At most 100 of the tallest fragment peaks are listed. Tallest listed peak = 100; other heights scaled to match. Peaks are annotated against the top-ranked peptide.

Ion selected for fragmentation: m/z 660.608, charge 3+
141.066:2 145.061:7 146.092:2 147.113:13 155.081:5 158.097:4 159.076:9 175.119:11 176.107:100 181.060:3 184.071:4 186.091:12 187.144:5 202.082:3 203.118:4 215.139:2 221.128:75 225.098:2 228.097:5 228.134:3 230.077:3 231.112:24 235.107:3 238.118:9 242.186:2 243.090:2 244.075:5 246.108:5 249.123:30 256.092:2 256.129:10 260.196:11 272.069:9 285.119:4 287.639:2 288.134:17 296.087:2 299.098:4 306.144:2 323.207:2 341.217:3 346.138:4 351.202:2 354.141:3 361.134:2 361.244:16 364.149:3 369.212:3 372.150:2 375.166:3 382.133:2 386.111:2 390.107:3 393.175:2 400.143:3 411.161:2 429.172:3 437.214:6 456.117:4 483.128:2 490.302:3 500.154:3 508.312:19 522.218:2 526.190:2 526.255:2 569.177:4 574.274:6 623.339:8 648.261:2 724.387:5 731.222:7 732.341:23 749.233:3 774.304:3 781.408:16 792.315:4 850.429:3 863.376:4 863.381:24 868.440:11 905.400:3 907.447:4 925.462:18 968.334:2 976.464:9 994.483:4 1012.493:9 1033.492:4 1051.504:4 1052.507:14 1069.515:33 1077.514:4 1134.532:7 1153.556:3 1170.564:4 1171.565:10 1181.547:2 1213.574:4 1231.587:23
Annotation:
175.119  y1
272.069  b2-17
287.639  y4^2
386.111  b3-18
437.214  y3
500.154  b4-18
574.274  y4
731.222  b6-18
732.341  y6
749.233  b6
863.381  y7
976.464  y8
1077.514  y9
1134.532  y10
1213.574  y11-18
1231.587  y11
Best hit: QC[+57.0215]DNC[+57.0215]APGTLMASHFDR (0.99)
Chemical formula: C79H122N26O28S3
Share of listed intensity explained: 18%
Backbone bonds with an ion: 9 of 16
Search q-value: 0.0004
Protein: Ribosomal protein S27a, putative (PF3D7_1402500, Q8IM64)
Location: 120-136
Taxon: Plasmodium falciparum
Observed mass: 1978.802 Da

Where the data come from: The sample was taken from Plasmodium falciparum 3D7. Conditions of this sample: strain: 3D7; genotype: PfMed31 HA-tagged; treatment: bait: PfMed31-HA. The enzyme used for digestion was trypsin. Instrument used: Q Exactive.